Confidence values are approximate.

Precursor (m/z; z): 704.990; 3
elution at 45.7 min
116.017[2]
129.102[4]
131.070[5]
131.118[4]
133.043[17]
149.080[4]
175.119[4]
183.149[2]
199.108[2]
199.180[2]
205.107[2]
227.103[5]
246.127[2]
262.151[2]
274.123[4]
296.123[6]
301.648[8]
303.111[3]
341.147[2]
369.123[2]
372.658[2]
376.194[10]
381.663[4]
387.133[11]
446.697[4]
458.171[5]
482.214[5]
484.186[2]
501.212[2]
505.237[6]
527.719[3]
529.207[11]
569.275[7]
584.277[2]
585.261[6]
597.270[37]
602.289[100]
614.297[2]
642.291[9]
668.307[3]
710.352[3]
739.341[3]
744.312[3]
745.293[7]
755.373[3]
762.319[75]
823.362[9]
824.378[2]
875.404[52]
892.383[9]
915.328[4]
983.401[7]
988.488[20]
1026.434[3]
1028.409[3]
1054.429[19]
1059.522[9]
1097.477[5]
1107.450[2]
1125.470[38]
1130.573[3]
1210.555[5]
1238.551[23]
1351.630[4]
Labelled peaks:
175.119	y1
262.151	y2
376.194	y3
505.237	y4
602.289	y5
301.648	y5++
762.319	y6
381.663	y6++
875.404	y7
988.488	y8
1059.522	y9
387.133	b3
484.186	b4
597.270	b5
823.362	b7
983.401	b8
1054.429	b9
527.719	b9++
1125.470	b10
1238.551	b11
1351.630	b12
584.277	y5-H2O
585.261	y5-NH3
744.312	y6-H2O
745.293	y6-NH3
372.658	y6-H2O++
369.123	b3-H2O
1107.450	b10-H2O
116.017	a1
569.275	a5
1026.434	a9
1097.477	a10
1210.555	a11
199.108	PE-CO internal
227.103	PE internal
246.127	LC(cam)-CO internal
274.123	LC(cam) internal
303.111	C(cam)AA internal
341.147	PEN internal
458.171	PEC(cam)A internal
529.207	PEC(cam)AA internal
642.291	PEC(cam)AAL internal
668.307	PIPEC(cam)A internal
133.043	Imm-C(cam)
Candidates, best first:
#1 C(pyrocam)DKPIPEC(cam)AALLC(cam)PENSR, likely

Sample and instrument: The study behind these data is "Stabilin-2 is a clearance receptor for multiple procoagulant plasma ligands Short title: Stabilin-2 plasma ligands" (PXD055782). This sample is of Homo sapiens origin. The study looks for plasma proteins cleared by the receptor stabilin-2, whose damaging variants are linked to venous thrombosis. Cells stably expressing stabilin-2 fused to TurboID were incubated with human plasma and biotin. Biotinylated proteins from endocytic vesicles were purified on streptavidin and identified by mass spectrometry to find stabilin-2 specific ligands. Sample details: material: cultured cells incubated with human plasma; treatment: human plasma and biotin (TurboID proximity labeling); extract: streptavidin pull-down of biotinylated proteins. The proteins had been digested by trypsin. How were the spectra acquired? On Q Exactive, using HCD.